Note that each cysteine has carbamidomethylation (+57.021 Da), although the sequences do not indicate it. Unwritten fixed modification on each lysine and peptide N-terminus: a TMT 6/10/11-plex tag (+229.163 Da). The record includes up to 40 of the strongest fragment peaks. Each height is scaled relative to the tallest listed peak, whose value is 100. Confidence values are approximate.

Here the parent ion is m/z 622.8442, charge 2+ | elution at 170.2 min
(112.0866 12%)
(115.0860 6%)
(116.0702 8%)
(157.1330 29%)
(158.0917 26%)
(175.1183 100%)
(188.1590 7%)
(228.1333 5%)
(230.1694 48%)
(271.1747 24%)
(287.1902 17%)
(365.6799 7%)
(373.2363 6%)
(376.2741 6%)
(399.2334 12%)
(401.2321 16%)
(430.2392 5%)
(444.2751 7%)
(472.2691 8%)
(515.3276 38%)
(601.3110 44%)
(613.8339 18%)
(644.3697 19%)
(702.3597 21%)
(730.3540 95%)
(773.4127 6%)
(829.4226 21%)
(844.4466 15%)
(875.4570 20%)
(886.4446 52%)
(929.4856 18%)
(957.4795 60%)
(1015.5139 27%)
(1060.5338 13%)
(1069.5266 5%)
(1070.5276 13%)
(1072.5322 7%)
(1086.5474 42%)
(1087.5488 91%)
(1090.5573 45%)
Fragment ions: 175.1183: y1 +R; 515.3276: y5; 644.3697: y6 +E; 773.4127: y7 +E; 844.4466: y8 +A; 287.1902: b1 +G; 401.2321: b2 +N; 472.2691: b3 +A; 601.3110: b4 +E; 730.3540: b5 +E; 829.4226: b6 +V; 886.4446: b7 +G; 957.4795: b8 +A; 158.0917: y1-NH3; 271.1747: y2-NH3; 399.2334: y4-NH3; 373.2363: a2; 444.2751: a3; 702.3597: a5; 929.4856: a8; 613.8339: parent-H2O++; 228.1333: int(VGA); 112.0866: imm. R-NH3; 230.1694: cleaved tag
Proposed peptides: {"GNAEEVGALR": "firm"}
Chemical formula: C49[13C]4H90N15[15N]O18
Calculated mass: 1243.6724 Da
Precursor error: +1.2 ppm
Intensity explained: 67%
Bonds covered: 9 of 9
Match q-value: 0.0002
Taxon: Chlamydomonas reinhardtii
Residues the ladder does not order: none

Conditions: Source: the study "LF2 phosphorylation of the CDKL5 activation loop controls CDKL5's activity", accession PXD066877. The analysed material came from Chlamydomonas reinhardtii. The sample: method: TMT 6-plex, Q Exactive Plus. The protein sample was treated with trypsin for digestion. The method of fragmentation was HCD.